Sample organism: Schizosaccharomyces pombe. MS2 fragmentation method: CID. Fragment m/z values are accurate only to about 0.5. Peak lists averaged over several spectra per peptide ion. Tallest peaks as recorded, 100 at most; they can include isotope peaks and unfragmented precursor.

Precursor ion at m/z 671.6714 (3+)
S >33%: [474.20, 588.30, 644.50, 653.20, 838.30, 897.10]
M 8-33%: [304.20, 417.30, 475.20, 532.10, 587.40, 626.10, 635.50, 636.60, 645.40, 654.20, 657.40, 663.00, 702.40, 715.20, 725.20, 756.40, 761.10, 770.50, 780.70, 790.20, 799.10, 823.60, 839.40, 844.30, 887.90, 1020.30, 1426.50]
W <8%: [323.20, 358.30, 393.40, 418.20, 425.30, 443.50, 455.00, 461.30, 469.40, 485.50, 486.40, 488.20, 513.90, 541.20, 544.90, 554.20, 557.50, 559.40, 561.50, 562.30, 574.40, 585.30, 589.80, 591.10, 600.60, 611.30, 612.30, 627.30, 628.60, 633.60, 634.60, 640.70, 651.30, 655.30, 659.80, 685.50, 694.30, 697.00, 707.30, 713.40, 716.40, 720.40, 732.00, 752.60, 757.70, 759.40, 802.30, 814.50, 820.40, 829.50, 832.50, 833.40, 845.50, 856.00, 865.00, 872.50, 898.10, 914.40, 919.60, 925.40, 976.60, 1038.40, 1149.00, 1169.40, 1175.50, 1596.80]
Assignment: GYFEEVISLMEAGLGLER 0.99
PTMs: none | Calculated mass: 2011.9925 Da | Source protein: Probable clathrin heavy chain (chc1, Q10161) | Protein positions: 1290-1307 | Taxon: Schizosaccharomyces pombe
Annotated peaks: 304.20 -> y2; 417.30 -> y3; 474.20 -> y4; 587.40 -> y5; 715.20 -> y7; 844.30 -> y8; 488.20 -> y9 2+; 544.90 -> y10 2+; 1175.50 -> y11; 588.30 -> y11 2+; 694.30 -> y13 2+; 823.60 -> y15 2+; 897.10 -> y16 2+; 626.10 -> b5; 725.20 -> b6; 838.30 -> b7; 925.40 -> b8; 1038.40 -> b9; 1169.40 -> b10; 585.30 -> b10 2+; 1426.50 -> b13; 770.50 -> b14 2+; 1596.80 -> b15; 799.10 -> b15 2+; 887.90 -> y16-H2O 2+; 707.30 -> b6-H2O; 820.40 -> b7-H2O; 644.50 -> y6 or y12 2+; 790.20 -> b15-H2O 2+ or b15-NH3 2+; 418.20 -> y3 isotope; 475.20 -> y4 isotope; 839.40 -> b7 isotope